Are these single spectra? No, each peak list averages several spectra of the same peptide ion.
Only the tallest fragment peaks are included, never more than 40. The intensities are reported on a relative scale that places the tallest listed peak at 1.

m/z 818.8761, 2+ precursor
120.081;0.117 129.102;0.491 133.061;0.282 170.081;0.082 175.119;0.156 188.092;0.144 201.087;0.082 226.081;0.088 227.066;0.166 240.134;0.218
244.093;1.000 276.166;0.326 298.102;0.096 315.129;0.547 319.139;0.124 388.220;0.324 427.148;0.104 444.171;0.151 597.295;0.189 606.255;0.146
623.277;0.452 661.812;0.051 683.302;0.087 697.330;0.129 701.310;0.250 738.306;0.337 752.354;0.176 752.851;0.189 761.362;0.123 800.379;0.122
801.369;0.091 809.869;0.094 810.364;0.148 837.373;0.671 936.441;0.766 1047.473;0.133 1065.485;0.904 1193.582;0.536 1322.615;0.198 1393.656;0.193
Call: DQAEKEVVDW(+31.99)ETR
Certainty: confident
Molecular formula: C68H105N19O28
Calculated monoisotopic mass: 1635.7376 Da
Explained intensity: 83%
Protein match: UPF0337 protein YjbJ (yjbJ, P68206)
Residues: 52-64
Order not shown by the fragments: W10-E11
Ions assigned: y1+ (175.119) | internal AE (201.087) | b2-H2O+ (226.081) | b2-NH3+ (227.066) | b2+ (244.093) | y2+ (276.166) | b3-NH3+ (298.102) | b3+ (315.129) | b4-NH3+ (427.148) | b4+ (444.171) | y9++ (597.295) | y4-NH3+ (606.255) | y4+ (623.277) | y10++ (661.812) | b6-H2O+ (683.302) | y11++ (697.330) | b6+ (701.310) | y5+ (738.306) | y12-H2O++ (752.354) | y12-NH3++ (752.851) | y12++ (761.362) | b7+ (800.379) | b7+ 13C (801.369) | precursor-H2O++ (809.869) | precursor-NH3++ (810.364) | y6+ (837.373) | y7+ (936.441) | y8-H2O+ (1047.473) | y8+ (1065.485) | y9+ (1193.582) | y10+ (1322.615) | y11+ (1393.656)

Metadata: Sample: Escherichia coli. MS2 fragmentation method: HCD.